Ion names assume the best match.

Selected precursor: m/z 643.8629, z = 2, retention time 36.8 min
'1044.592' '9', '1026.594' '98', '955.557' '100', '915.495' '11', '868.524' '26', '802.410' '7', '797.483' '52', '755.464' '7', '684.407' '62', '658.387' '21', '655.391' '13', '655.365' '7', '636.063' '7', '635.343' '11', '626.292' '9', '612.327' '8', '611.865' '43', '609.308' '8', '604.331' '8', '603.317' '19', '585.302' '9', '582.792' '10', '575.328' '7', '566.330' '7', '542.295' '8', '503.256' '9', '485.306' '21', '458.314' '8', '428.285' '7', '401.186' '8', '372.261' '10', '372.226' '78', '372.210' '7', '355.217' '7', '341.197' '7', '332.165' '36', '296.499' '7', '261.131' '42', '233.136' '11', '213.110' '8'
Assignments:
y3 372.226
y4 485.306
y6 684.407
y7 797.483
y8 868.524
y9 955.557
y10 1026.594
b2 261.131
b3 332.165
b6 603.317
b8 802.410
b9 915.495
b4-H2O 401.186
b6-H2O 585.302
a2 233.136
prec-CH4SO 2+ 611.865
prec-NH3 2+ 635.343
Rank 1: M(ox)IASALAQIPQK
Match probability: 99%
Elemental formula: C56H99N15O17S; Error: +3.8 ppm; Explained intensity: 76%; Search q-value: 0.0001

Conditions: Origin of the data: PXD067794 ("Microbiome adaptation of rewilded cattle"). Origin (species): Bos taurus. Experimental condition: material: feces; setting: rewilded free-ranging herd, forest and coastal foraging; extract: microbial cell protein, in-gel tryptic digest. Protein cleavage by trypsin. MS used: timsTOF Pro.